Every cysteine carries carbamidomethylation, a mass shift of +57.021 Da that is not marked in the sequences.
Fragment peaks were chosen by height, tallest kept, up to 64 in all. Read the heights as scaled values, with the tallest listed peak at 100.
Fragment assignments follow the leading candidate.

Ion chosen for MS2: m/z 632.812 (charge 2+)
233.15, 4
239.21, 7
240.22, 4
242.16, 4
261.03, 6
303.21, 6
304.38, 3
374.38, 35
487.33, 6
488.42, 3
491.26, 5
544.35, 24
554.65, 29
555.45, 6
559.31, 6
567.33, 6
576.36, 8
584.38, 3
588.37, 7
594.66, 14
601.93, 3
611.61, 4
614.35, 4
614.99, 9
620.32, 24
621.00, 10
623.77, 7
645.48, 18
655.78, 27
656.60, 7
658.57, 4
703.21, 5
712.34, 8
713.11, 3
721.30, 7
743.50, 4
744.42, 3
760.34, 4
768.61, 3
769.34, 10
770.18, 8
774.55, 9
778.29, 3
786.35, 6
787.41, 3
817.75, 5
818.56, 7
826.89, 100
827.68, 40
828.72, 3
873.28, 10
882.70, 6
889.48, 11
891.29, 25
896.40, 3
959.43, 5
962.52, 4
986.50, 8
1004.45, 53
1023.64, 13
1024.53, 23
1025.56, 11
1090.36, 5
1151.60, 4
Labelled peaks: y2 +QR at 303.21; y3 +A at 374.38; y4 +I at 487.33; y5 +G at 544.35; y6 +T at 645.48; y7 +E at 774.55; y8 +D at 889.48; y9 +D at 1004.45; y10 +F at 1151.60; y10++ at 576.36; b4 at 491.26; b5 +E at 620.32; b6 +T at 721.30; b7 +G at 778.29; b8 +I at 891.29; b9 +A at 962.52; y9-H2O at 986.50; b6-H2O at 703.21; b7-H2O at 760.34; b8-H2O at 873.28; a2 at 233.15
Candidate: IFDDETGIAQR (99%)
Modified residues: none; Formula: C54H85N15O20; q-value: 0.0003; Source protein: Stromal processing peptidase, chloroplastic (SPP, Q69TY5); Observed mass: 1263.609 Da

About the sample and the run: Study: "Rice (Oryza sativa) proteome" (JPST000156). The biological source of the sample is Oryza sativa. Experimental condition: material: undifferentiated cultured cells; extract: tryptic digest. The proteins underwent trypsin digestion. These spectra were measured on LTQ Orbitrap. Fragments were measured at unit resolution, so match them within 0.5 m/z.